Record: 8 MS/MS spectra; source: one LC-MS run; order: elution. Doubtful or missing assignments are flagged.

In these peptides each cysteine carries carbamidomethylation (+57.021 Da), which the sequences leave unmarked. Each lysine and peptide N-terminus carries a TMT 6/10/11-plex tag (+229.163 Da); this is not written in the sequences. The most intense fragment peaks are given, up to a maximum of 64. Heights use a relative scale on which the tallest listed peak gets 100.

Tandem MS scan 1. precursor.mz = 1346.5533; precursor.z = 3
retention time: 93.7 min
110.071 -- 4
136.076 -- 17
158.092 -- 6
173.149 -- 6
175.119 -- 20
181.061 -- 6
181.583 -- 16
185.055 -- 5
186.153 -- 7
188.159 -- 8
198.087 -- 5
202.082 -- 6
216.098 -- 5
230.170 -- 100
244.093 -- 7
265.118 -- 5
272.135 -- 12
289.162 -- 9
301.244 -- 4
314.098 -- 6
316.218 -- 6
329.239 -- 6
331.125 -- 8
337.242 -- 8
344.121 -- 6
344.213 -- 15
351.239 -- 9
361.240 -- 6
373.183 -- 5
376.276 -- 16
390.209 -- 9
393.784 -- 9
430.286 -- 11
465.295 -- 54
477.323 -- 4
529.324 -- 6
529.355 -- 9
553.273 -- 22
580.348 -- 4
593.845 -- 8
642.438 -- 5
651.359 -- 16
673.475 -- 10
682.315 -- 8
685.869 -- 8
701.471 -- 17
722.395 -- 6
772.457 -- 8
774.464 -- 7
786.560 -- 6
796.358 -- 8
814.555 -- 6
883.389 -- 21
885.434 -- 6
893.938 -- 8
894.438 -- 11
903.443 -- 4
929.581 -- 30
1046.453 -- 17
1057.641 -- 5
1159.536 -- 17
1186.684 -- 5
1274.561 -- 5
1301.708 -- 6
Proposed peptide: NKIDQEDS[Phospho]TMS[Phospho]DEYNM[Oxidation]NNDLYSNEYTNR
Probability correct: 45%
Other contenders: NKIDQEDS[Phospho]TMSDEY[Phospho]NM[Oxidation]NNDLYSNEYTNR [20%]; NKIDQEDS[Phospho]T[Phospho]MSDEYNM[Oxidation]NNDLYSNEYTNR [20%]; NKIDQEDS[Phospho]T[Phospho]M[Oxidation]SDEYNMNNDLYSNEYTNR [5%]
Protein match: Uncharacterized protein (PF3D7_1241200, Q8I517) | Precursor neutral mass: 4036.638 Da
Explained peaks (best match):
175.119 → y1
289.162 → y2
390.209 → y3
553.273 → y4
682.315 → y5
796.358 → y6
883.389 → y7
1046.453 → y8
1159.536 → y9
1274.561 → y10
344.213 → b1
701.471 → b2
351.239 → b2++
814.555 → b3
929.581 → b4
465.295 → b4++
1057.641 → b5
529.324 → b5++
1186.684 → b6
593.845 → b6++
1301.708 → b7
651.359 → b7++
158.092 → y1-NH3
272.135 → y2-NH3
373.183 → y3-NH3
685.869 → b8-H3PO4++
316.218 → a1
673.475 → a2
786.560 → a3
198.087 → int(TN-H2O)
202.082 → int(SN)
216.098 → int(TN)
244.093 → int(DQ)
265.118 → int(YT)
331.125 → int(SNE)
344.121 → int(NND)
136.076 → Y immonium
230.170 → cleaved tag

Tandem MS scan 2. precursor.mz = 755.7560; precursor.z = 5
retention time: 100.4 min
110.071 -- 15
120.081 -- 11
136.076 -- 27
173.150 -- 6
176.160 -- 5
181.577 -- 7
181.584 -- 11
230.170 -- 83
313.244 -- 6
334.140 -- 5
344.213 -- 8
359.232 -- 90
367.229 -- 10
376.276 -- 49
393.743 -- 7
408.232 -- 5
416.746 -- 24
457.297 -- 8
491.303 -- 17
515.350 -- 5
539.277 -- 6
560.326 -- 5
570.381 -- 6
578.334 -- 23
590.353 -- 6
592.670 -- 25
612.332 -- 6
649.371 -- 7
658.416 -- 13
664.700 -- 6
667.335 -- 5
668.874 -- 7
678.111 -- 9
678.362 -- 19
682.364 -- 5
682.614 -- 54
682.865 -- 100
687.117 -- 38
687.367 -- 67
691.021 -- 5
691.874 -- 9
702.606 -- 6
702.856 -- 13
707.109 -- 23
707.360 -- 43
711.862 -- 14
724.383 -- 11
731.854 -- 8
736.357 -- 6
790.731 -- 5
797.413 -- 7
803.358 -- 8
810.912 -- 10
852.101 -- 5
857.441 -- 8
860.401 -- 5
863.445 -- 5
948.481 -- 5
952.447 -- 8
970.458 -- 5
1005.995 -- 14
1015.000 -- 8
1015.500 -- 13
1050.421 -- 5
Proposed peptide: HLEDLERSNS[Phospho]DIY[Phospho]SESQKFDNASDK
Probability correct: 15%
Other contenders: HLEDLERS[Phospho]NSDIY[Phospho]SESQKFDNASDK [15%]; HLEDLERSNS[Phospho]DIYS[Phospho]ESQKFDNASDK [15%]; HLEDLERSNS[Phospho]DIYSES[Phospho]QKFDNASDK [15%]
Precursor neutral mass: 3773.744 Da
Explained peaks (best match):
376.276 → y1
491.303 → y2
578.334 → y3
649.371 → y4
367.229 → b1
724.383 → b4
803.358 → b11++
560.326 → y3-H2O
810.912 → b12-H3PO4++
110.071 → H immonium
120.081 → F immonium
136.076 → Y immonium
230.170 → cleaved tag

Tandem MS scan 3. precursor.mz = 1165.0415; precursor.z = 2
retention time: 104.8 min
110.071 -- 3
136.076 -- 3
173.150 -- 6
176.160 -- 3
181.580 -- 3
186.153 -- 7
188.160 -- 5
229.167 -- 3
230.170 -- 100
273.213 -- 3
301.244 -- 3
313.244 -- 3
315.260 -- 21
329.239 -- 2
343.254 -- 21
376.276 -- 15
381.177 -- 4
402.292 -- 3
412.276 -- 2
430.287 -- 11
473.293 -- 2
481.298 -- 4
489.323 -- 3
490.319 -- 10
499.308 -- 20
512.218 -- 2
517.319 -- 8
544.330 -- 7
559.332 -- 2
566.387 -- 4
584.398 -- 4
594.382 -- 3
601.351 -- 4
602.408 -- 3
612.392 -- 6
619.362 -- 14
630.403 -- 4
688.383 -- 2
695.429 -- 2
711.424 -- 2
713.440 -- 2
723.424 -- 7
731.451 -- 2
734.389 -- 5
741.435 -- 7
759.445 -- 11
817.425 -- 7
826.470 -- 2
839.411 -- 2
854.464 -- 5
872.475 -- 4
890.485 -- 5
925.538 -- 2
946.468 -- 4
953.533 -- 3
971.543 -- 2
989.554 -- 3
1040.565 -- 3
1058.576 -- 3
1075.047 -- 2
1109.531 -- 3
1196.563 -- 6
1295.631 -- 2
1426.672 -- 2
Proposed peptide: ISSIEMVS[Phospho]YEM[Oxidation]DENK
Probability correct: 65%
Other contenders: ISSIEMVSY[Phospho]EM[Oxidation]DENK [30%]
Protein match: glutamate--cysteine ligase (PF3D7_0918900, Q8I2W4) | Precursor neutral mass: 2328.068 Da
Explained peaks (best match):
376.276 → y1
490.319 → y2
619.362 → y3
734.389 → y4
343.254 → b1
430.287 → b2
517.319 → b3
630.403 → b4
759.445 → b5
890.485 → b6
989.554 → b7
473.293 → y2-NH3
601.351 → y3-H2O
817.425 → y5-CH4SO
946.468 → y6-CH4SO
1109.531 → y7-CH4SO
412.276 → b2-H2O
499.308 → b3-H2O
612.392 → b4-H2O
741.435 → b5-H2O
872.475 → b6-H2O
971.543 → b7-H2O
1058.576 → b8-H3PO4
315.260 → a1
402.292 → a2
489.323 → a3
602.408 → a4
731.451 → a5
136.076 → Y immonium
230.170 → cleaved tag

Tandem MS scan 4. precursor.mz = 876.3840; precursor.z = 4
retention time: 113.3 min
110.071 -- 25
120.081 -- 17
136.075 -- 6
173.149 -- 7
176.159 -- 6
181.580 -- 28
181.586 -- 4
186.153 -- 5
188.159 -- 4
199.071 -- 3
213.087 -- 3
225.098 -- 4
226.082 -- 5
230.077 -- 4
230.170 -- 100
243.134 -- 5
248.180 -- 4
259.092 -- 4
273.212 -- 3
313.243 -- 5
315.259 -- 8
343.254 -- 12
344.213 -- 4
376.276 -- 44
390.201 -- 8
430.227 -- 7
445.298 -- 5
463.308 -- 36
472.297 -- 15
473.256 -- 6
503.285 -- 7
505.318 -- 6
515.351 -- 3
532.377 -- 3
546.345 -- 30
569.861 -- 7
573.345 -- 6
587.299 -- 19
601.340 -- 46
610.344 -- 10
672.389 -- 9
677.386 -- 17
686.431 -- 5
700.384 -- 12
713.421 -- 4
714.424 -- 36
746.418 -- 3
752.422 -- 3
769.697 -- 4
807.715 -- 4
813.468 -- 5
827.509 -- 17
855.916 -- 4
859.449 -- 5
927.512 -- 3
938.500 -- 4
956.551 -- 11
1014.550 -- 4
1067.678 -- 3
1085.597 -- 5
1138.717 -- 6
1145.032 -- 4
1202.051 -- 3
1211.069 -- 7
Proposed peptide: LEEIIEENES[Phospho]HTERT[Phospho]EGDNFMM[Oxidation]SK
Probability correct: 35%
Other contenders: LEEIIEENES[Phospho]HT[Phospho]ERTEGDNFMM[Oxidation]SK [30%]; LEEIIEENESHT[Phospho]ERT[Phospho]EGDNFMM[Oxidation]SK [20%]
Protein match: Uncharacterized protein (PF3D7_1227700, Q8I5E1) | Precursor neutral mass: 3501.507 Da
Explained peaks (best match):
376.276 → y1
463.308 → y2
610.344 → y3
343.254 → b1
472.297 → b2
601.340 → b3
714.424 → b4
827.509 → b5
956.551 → b6
1085.597 → b7
445.298 → y2-H2O
546.345 → y3-CH4SO
677.386 → y4-CH4SO
938.500 → y6-CH4SO
315.259 → a1
573.345 → a3
686.431 → a4
230.077 → int(DN)
243.134 → int(EI)
259.092 → int(EE)
110.071 → H immonium
120.081 → F immonium
230.170 → cleaved tag

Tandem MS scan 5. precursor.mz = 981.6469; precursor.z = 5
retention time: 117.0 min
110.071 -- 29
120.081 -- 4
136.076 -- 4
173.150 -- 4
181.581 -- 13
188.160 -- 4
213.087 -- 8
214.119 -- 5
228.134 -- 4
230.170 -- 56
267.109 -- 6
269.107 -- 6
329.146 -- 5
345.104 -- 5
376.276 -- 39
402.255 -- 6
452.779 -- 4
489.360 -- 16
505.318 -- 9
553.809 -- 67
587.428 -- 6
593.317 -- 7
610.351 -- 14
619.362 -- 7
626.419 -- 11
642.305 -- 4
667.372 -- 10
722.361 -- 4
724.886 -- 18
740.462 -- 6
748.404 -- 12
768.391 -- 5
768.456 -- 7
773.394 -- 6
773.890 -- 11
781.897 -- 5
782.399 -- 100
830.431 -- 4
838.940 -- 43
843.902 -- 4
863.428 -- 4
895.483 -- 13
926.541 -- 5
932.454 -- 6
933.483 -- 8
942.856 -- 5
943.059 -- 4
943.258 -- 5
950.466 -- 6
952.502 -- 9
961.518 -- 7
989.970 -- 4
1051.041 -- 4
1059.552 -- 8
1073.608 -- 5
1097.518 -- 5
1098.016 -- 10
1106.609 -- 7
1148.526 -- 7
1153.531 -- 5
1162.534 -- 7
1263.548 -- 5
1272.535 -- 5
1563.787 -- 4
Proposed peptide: KSETSDINDDLINVDMHEFS[Phospho]NNEKDES[Phospho]SDENEK
Probability correct: 70%
Other contenders: KSETSDINDDLINVDMHEFS[Phospho]NNEKDESS[Phospho]DENEK [30%]
Protein match: GPCR-like receptor SR25 (PF3D7_0713400, Q8IBW3) | Precursor neutral mass: 4903.198 Da
Explained peaks (best match):
376.276 → y1
505.318 → y2
619.362 → y3
748.404 → y4
863.428 → y5
950.466 → y6
587.428 → b1
402.255 → b3++
452.779 → b4++
1106.609 → b6
553.809 → b6++
610.351 → b7++
667.372 → b8++
724.886 → b9++
1563.787 → b10
782.399 → b10++
838.940 → b11++
895.483 → b12++
952.502 → b13++
1059.552 → b15++
932.454 → y6-H2O
1148.526 → y8-H3PO4
1263.548 → y9-H3PO4
773.394 → b10-H2O++
773.890 → b10-NH3++
830.431 → b11-NH3++
1051.041 → b15-NH3++
214.119 → int(NV)
228.134 → int(IN)
267.109 → int(HE)
269.107 → int(MH)
329.146 → int(NVD)
345.104 → int(NDD)
110.071 → H immonium
120.081 → F immonium
230.170 → cleaved tag

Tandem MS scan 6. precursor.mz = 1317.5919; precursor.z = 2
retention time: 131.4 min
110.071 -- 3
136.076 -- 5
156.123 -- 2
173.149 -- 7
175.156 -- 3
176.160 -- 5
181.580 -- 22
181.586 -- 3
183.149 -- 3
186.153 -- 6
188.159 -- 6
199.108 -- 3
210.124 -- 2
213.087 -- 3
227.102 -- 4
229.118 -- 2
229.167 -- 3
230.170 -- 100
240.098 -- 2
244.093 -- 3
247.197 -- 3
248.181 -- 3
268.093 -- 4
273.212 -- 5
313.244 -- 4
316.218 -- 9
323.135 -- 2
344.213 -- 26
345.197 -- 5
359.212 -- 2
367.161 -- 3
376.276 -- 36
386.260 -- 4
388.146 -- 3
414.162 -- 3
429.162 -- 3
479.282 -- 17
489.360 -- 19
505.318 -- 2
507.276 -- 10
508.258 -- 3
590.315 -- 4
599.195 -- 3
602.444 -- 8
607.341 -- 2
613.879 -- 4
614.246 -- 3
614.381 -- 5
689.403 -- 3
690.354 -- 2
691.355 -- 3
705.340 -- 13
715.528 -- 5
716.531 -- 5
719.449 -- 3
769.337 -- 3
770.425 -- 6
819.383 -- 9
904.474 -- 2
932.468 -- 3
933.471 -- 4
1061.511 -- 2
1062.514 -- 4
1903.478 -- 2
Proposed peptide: NYM[Oxidation]DNLES[Phospho]S[Phospho]TEDDIIIK
Probability correct: 40%
Other contenders: NYM[Oxidation]DNLES[Phospho]ST[Phospho]EDDIIIK [30%]; NYM[Oxidation]DNLESS[Phospho]T[Phospho]EDDIIIK [20%]
Protein match: DNA mismatch repair protein (PF3D7_0505500, Q8I447) | Precursor neutral mass: 2633.169 Da
Explained peaks (best match):
376.276 → y1
489.360 → y2
602.444 → y3
715.528 → y4
344.213 → b1
507.276 → b2
769.337 → b4
590.315 → b3-CH4SO
705.340 → b4-CH4SO
819.383 → b5-CH4SO
932.468 → b6-CH4SO
1061.511 → b7-CH4SO
316.218 → a1
479.282 → a2
136.076 → Y immonium
230.170 → cleaved tag

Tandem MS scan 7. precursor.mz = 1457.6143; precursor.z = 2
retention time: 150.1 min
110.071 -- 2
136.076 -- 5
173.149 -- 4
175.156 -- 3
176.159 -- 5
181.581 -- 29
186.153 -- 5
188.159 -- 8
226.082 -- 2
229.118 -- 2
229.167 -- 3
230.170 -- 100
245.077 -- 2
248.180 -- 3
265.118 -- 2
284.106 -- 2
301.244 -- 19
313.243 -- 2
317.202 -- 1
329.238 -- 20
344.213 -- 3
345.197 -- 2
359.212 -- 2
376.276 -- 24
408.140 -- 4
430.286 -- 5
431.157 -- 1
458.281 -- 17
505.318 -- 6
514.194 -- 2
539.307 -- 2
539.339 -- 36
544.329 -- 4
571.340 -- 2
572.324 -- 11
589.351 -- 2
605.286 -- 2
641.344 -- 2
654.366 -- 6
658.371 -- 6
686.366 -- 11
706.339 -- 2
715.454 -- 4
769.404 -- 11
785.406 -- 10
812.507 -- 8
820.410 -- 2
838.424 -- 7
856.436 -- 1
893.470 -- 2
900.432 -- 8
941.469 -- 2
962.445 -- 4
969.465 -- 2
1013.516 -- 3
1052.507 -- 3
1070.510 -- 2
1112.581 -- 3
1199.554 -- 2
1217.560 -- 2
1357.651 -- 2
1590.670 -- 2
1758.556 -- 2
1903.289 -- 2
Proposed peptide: VENNT[Phospho]SMTEY[Phospho]EDVIDMDYK
Probability correct: 45%
Other contenders: VENNTS[Phospho]MTEY[Phospho]EDVIDMDYK [30%]; VENNTSMT[Phospho]EY[Phospho]EDVIDMDYK [10%]; VENNT[Phospho]SMT[Phospho]EYEDVIDMDYK [5%]
Protein match: Uncharacterized protein (PF3D7_1237900, Q8I544) | Precursor neutral mass: 2913.214 Da
Explained peaks (best match):
376.276 → y1
539.339 → y2
654.366 → y3
785.406 → y4
900.432 → y5
1013.516 → y6
1112.581 → y7
329.238 → b1
458.281 → b2
572.324 → b3
686.366 → b4
769.404 → b5-H3PO4
856.436 → b6-H3PO4
1217.560 → b9-H3PO4
301.244 → a1
430.286 → a2
544.329 → a3
658.371 → a4
229.118 → int(ID)
245.077 → int(ED)
136.076 → Y immonium
230.170 → cleaved tag

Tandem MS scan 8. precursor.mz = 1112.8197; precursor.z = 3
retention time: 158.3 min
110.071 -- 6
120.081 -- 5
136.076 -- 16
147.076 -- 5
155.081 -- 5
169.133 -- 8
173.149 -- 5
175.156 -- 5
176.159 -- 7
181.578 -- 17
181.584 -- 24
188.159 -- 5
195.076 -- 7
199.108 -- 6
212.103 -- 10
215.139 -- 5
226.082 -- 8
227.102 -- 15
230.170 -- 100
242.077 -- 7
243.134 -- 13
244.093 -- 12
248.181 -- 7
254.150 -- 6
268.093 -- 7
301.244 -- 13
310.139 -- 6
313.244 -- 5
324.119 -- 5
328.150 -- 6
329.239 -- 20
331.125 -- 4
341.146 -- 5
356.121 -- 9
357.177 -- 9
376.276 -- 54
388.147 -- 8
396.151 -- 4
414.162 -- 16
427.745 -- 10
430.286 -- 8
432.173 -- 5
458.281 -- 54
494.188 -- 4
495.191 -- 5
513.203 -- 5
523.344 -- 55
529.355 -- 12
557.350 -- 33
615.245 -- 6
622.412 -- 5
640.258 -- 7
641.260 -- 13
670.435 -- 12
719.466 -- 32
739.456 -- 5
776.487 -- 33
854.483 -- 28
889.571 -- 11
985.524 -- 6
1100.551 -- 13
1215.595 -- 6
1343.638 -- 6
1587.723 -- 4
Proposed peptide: VEVLS[Phospho]DMDNEENYM[Oxidation]NS[Phospho]GDLGPVFK
Probability correct: 99%
Other contenders: -
Formula: C131[13C]8H218N30[15N]2O54P2S2 | Calculated monoisotopic mass: 3335.4422 Da | Backbone bonds with an ion: 10 of 23 | Protein match: Rhoptry surface protein CERLI1 (CERLI1, O96188) | Precursor neutral mass: 3335.437 Da
Explained peaks:
376.276 → y1
523.344 → y2
622.412 → y3
719.466 → y4
776.487 → y5
889.571 → y6
329.239 → b1
458.281 → b2
557.350 → b3
670.435 → b4
739.456 → b5-H3PO4
854.483 → b6-H3PO4
985.524 → b7-H3PO4
1100.551 → b8-H3PO4
1343.638 → b10-H3PO4
301.244 → a1
430.286 → a2
529.355 → a3
155.081 → int(GP)
226.082 → int(NE-H2O)
244.093 → int(NE)
254.150 → int(GPV)
120.081 → F immonium
136.076 → Y immonium
230.170 → cleaved tag

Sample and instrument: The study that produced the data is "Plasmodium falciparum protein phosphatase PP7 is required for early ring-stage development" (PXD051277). The sample material stems from Plasmodium falciparum 3D7. Recorded for this sample: strain: 3D7 DiCre PP7-HA:loxP; material: schizonts (saponin-lysed parasite pellet); medium: RPMI 1640 with Albumax II in human erythrocytes; extract: SMOAC phosphopeptide enrichment, basic reversed-phase fractionation; tmt channels: vehicle (DMSO) vs rapamycin-induced PP7 disruption, 5 each; fraction: fraction 4. Proteolytic enzyme: trypsin. MS2 spectra: HCD, acquired on Orbitrap Eclipse.